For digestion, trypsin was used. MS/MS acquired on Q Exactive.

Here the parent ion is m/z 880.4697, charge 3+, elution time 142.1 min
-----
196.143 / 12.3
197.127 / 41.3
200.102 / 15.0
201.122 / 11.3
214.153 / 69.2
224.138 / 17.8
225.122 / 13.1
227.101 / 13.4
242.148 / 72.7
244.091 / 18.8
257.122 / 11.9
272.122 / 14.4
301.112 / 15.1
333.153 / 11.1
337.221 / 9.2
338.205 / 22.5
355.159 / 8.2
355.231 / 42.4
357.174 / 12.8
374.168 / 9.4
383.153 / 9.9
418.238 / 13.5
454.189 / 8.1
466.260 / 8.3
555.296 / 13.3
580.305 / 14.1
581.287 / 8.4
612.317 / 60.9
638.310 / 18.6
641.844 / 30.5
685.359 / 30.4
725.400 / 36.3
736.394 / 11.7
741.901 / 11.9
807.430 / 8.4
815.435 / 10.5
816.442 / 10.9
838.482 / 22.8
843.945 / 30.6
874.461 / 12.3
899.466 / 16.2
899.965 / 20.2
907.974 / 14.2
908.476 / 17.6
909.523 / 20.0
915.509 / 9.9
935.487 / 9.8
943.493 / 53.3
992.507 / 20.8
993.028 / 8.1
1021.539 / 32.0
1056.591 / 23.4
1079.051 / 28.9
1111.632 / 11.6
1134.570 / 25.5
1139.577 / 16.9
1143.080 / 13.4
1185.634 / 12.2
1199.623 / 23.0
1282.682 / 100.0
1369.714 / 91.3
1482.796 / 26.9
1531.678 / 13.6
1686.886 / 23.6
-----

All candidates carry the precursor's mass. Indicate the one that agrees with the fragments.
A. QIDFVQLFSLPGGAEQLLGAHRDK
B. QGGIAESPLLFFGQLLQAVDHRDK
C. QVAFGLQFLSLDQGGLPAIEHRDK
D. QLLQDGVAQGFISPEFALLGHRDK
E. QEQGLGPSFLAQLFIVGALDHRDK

Answer: D

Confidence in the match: firm
Fragment matches: [(200.102, "internal AQ"), (201.122, "internal IS"), (214.153, "a2"), (224.138, "b2-H2O"), (225.122, "b2-NH3"), (227.101, "internal PE"), (242.148, "b2"), (244.091, "internal QD"), (257.122, "internal AQG"), (272.122, "internal DGV"), (301.112, "internal QDG"), (333.153, "internal QGF"), (337.221, "b3-H2O"), (338.205, "b3-NH3"), (355.231, "b3"), (357.174, "internal LQD"), (374.168, "internal PEF"), (418.238, "y3"), (466.260, "b4-NH3"), (555.296, "y4"), (580.305, "b5-H2O"), (581.287, "b5-NH3"), (612.317, "y5"), (638.310, "b6-NH3"), (641.844, "y11^2"), (685.359, "y12^2"), (725.400, "y6"), (736.394, "b7-H2O"), (741.901, "y13^2"), (807.430, "b8-H2O"), (815.435, "y14^2"), (838.482, "y7"), (843.945, "y15^2"), (874.461, "parent-H2O^3"), (899.466, "y16-NH3^2"), (899.965, "y16-NH3^2 13C"), (907.974, "y16^2"), (908.476, "y16^2 13C"), (909.523, "y8"), (935.487, "b9-H2O"), (943.493, "y17^2"), (992.507, "b10-H2O"), (993.028, "y18^2"), (1021.539, "y19^2"), (1056.591, "y9"), (1079.051, "y20^2"), (1134.570, "y21-NH3^2"), (1139.577, "b11-H2O"), (1143.080, "y21^2"), (1185.634, "y10"), (1199.623, "y22^2"), (1282.682, "y11"), (1369.714, "y12"), (1482.796, "y13"), (1686.886, "y15")]